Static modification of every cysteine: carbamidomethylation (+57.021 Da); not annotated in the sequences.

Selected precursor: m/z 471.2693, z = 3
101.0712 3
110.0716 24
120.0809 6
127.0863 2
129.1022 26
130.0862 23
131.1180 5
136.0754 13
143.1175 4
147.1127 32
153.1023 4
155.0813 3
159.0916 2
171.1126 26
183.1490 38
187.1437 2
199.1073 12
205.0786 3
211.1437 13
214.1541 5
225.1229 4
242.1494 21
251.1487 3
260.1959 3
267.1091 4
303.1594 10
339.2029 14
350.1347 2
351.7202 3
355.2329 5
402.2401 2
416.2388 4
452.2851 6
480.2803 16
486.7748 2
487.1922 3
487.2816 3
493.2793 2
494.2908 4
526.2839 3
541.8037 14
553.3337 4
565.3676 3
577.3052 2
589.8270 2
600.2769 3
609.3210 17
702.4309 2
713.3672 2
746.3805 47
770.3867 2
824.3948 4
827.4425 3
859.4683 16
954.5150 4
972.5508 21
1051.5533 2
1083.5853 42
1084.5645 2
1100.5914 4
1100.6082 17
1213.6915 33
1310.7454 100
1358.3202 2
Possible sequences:
#1 TPIQLLHEYGIK [0.99]
PTMs: none; Formula: C66H106N16O18; Bond coverage: 10 of 11; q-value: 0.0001; Source protein: Interferon-inducible double-stranded RNA-dependent protein kinase activator A homolog (prkra, B0V3F8); Position in protein: 10-21; Taxon: Danio rerio; Order taken from the database: Y9-G10
Peak identities:
101.0712 3 imm. Q
110.0716 24 imm. H
120.0809 6 unassigned
127.0863 2 unassigned
129.1022 26 y1-H2O
130.0862 23 y1-NH3
131.1180 5 unassigned
136.0754 13 imm. Y
143.1175 4 unassigned
147.1127 32 y1
153.1023 4 unassigned
155.0813 3 unassigned
159.0916 2 unassigned
171.1126 26 a2
183.1490 38 internal PI-CO
187.1437 2 unassigned
199.1073 12 b2
205.0786 3 unassigned
211.1437 13 internal PI
214.1541 5 internal IQ-CO
225.1229 4 unassigned
242.1494 21 internal IQ
251.1487 3 internal LH
260.1959 3 y2
267.1091 4 internal HE
303.1594 10 unassigned
339.2029 14 internal PIQ
350.1347 2 internal EYG
351.7202 3 unassigned
355.2329 5 internal IQL
402.2401 2 b7++
416.2388 4 unassigned
452.2851 6 internal PIQL
480.2803 16 y4
486.7748 2 y8++
487.1922 3 internal HEYG
487.2816 3 unassigned
493.2793 2 internal LLHE
494.2908 4 unassigned
526.2839 3 unassigned
541.8037 14 y9-H2O++
553.3337 4 b5
565.3676 3 internal PIQLL
577.3052 2 unassigned
589.8270 2 unassigned
600.2769 3 unassigned
609.3210 17 y5
702.4309 2 internal PIQLLH
713.3672 2 unassigned
746.3805 47 y6
770.3867 2 unassigned
824.3948 4 unassigned
827.4425 3 unassigned
859.4683 16 y7
954.5150 4 unassigned
972.5508 21 y8
1051.5533 2 unassigned
1083.5853 42 y9-NH3
1084.5645 2 unassigned
1100.5914 4 unassigned
1100.6082 17 y9
1213.6915 33 y10
1310.7454 100 y11
1358.3202 2 unassigned

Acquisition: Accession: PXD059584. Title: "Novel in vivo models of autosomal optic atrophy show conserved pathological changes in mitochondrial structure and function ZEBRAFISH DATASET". Sample source (organism): Danio rerio. Conditions of this sample: material: larval heads. The digest was prepared with trypsin. Spectra from Q Exactive. These are deconvoluted peaks, so an ion of higher charge, the precursor included, can appear at its 1+ m/z.